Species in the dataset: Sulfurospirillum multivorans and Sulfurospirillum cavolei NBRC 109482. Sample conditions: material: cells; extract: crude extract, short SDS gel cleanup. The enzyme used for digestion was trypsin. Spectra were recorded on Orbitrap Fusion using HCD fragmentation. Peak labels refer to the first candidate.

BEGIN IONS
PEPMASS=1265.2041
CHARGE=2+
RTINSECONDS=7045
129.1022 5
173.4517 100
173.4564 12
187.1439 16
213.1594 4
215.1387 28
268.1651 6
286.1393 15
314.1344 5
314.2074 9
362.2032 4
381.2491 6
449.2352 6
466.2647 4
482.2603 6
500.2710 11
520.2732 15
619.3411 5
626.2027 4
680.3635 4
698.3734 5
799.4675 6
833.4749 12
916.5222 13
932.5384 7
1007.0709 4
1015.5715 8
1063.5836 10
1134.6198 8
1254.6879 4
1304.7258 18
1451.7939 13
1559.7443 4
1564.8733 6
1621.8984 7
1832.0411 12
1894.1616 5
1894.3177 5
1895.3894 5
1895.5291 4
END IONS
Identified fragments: 362.2032 = y(3) +SQK, 449.2352 = y(4) +S, 520.2732 = y(5) +A, 619.3411 = y(6) +V, 833.4749 = y(8) +TL, 932.5384 = y(9) +V, 1063.5836 = y(10) +M, 1134.6198 = y(11) +A, 1304.7258 = y(13) +GL, 1451.7939 = y(14) +F, 1564.8733 = y(15) +L, 1621.8984 = y(16) +G, 1832.0411 = y(18) +PL, 916.5222 = y(18)++, 1015.5715 = y(20)++ +PT, 215.1387 = b(2) +TI, 314.2074 = b(3) +V, 500.2710 = b(5) +AD, 698.3734 = b(7) +PT, 129.1022 = y(1)-H2O, 482.2603 = b(5)-H2O, 680.3635 = b(7)-H2O, 187.1439 = a(2), 213.1594 = internal IV, 268.1651 = internal PLG, 286.1393 = internal VAD, 314.1344 = internal DPT, 381.2491 = internal PLGL, 466.2647 = internal PTPLG
Suggested sequence: TIVADPTPLGLFGLAMVTLVASSQK (confidence 0.99)
Mods: none
Chemical formula: C115H193N27O34S
Calculated monoisotopic mass: 2528.3924 Da
Error: +0.5 ppm
Protein match: YaaH family transporter (SMUL_2445, A0AA86E0A0)
Residues: 10-34
Neutral mass: 2528.394 Da
Order not fixed by the main ion series: T1-I2, A4-D5, P6-T7, P8-L9, G13-L14, T18-L19, S23-K25